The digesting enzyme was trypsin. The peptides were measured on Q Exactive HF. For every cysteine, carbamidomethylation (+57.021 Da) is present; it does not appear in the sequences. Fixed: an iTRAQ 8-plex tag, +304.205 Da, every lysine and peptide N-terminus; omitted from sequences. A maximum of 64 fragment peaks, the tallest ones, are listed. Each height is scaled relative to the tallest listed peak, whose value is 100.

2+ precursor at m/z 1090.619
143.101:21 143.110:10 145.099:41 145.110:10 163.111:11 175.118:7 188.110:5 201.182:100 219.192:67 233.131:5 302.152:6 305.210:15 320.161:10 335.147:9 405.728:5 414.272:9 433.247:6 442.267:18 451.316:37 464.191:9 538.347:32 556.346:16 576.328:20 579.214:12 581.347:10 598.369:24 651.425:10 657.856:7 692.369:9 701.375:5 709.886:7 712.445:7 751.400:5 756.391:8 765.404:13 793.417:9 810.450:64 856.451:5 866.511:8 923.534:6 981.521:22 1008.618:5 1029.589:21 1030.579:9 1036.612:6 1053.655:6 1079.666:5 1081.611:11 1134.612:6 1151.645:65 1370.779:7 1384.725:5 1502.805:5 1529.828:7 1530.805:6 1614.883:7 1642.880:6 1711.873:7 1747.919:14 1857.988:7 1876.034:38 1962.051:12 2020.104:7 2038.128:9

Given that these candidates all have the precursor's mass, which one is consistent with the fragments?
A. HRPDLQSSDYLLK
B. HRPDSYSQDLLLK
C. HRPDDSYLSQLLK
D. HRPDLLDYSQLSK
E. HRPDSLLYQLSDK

D (HRPDLLDYSQLSK). Looking at matched b and y ions, we get 6 for A, 5 for B, 5 for C, 17 for D and 6 for E.

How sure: secure, 99%
Annotation: 305.21: tag ion; 414.27: a1; 442.27: b1; 451.32: y1; 538.35: y2; 576.33: b7^2; 581.35: b2-17; 598.37: b2; 651.43: y3; 657.86: b8^2; 692.37: b9-18^2; 701.38: b9^2; 756.39: b10-18^2; 765.40: b10^2; 793.42: b4-17; 810.45: b4; 856.45: b12-18^2; 866.51: y5; 923.53: b5; 1008.62: a6; 1029.59: y6; 1036.61: b6; 1081.61: prec-18^2; 1134.61: b7-17; 1151.65: b7; 1370.78: y9; 1384.73: b9-17; 1614.88: a11; 1642.88: b11